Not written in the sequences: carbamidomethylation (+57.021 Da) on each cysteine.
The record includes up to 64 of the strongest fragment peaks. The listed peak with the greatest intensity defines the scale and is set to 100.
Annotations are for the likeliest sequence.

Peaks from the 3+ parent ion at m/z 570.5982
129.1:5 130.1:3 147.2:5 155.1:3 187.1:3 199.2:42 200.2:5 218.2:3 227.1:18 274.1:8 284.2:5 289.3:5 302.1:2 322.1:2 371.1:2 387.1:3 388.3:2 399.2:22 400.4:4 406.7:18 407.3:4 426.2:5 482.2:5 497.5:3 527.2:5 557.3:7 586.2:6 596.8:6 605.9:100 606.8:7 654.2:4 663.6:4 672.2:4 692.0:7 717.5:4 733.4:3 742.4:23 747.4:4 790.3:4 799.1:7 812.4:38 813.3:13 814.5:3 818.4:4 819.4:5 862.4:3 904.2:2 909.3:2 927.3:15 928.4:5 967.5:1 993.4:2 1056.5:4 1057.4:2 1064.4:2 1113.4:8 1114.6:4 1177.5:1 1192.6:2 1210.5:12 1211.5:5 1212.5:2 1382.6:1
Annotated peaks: y1 at 147.2 | y2 at 218.2 | y3 at 289.3 | y4 at 426.2 | y5 at 586.2 | y7 at 812.4 | y7^2 at 406.7 | y8 at 927.3 | y9 at 1056.5 | y10 at 1113.4 | y10^2 at 557.3 | y11 at 1210.5 | y11^2 at 605.9 | y13 at 1382.6 | y13^2 at 692.0 | y14^2 at 742.4 | b2 at 227.1 | y1-18 at 129.1 | y11-18^2 at 596.8 | y14-18^2 at 733.4 | b5-18 at 482.2 | a2 at 199.2 | y7+i at 813.3 | y8+i at 928.4 | y9+i at 1057.4 | y10+i at 1114.6 | y11+i at 1211.5
First choice: ILTGDPGEDPECHAAK
Confidence: 99%
PTMs: only the fixed ones | Precursor mass error: +0.1 ppm | Explained intensity: 72% | Bond coverage: 12 of 15 | Protein: Importin-7 (ipo7, Q6NYN3) | Location: 725-740 | Organism: Danio rerio | Observed mass: 1708.773 Da | Order taken from the database: G4-D5, P10-E11

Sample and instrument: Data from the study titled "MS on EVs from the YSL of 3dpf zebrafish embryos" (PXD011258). Biological source: Danio rerio. Conditions of this sample: material: extracellular vesicles. Cleavage enzyme: trypsin. Precursors were fragmented using HCD; instrument: LTQ Orbitrap. The fragment scans are low resolution (about ±0.5 m/z).